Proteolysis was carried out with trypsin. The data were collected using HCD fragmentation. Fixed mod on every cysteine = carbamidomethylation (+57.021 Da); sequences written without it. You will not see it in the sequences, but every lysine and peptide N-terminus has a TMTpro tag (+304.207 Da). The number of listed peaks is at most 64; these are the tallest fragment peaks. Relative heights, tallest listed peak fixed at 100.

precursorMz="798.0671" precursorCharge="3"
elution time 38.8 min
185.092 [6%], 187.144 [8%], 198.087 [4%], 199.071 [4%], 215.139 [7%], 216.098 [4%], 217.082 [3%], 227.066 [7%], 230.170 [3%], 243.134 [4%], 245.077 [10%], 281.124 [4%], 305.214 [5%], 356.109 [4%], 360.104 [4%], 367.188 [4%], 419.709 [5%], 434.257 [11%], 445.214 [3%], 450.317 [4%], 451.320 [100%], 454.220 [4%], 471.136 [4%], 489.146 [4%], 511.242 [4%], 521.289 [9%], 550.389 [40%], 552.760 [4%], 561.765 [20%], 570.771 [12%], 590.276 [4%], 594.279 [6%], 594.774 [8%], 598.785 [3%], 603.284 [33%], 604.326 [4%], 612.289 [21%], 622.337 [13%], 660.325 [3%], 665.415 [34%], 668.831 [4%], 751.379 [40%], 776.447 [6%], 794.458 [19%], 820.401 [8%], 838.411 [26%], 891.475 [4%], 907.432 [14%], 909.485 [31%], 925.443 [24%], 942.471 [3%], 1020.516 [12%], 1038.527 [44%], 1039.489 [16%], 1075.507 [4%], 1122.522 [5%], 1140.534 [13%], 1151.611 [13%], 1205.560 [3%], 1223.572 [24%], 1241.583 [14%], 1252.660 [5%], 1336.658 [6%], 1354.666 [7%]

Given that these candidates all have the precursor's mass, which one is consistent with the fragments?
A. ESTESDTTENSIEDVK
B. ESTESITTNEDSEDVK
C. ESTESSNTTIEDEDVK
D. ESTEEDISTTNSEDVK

Answer: C
For the b and y ions, the match counts are 9 for A, 9 for B, 18 for C and 8 for D.

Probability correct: 99%
Ions assigned: int(TI-28) 187.144, int(NT-18) 198.087, int(ES-18) 199.071, int(TI) 215.139, int(NT) 216.098, int(ES) 217.082, int(ED-18) 227.066, int(IE) 243.134, int(ED) 245.077, tag ion 305.214, int(DED) 360.104, b1 434.257, y1 451.320, int(EDED) 489.146, b2 521.289, y2 550.389, b3-18 604.326, b3 622.337, y3 665.415, b4 751.379, y4-18 776.447, y4 794.458, b5-18 820.401, b5 838.411, y5-18 891.475, b6-18 907.432, y5 909.485, b6 925.443, y6-18 1020.516, y6 1038.527, b7 1039.489, b8-18 1122.522, b8 1140.534, y7 1151.611, b9-18 1223.572, b9 1241.583, y8 1252.660, b10-18 1336.658, b10 1354.666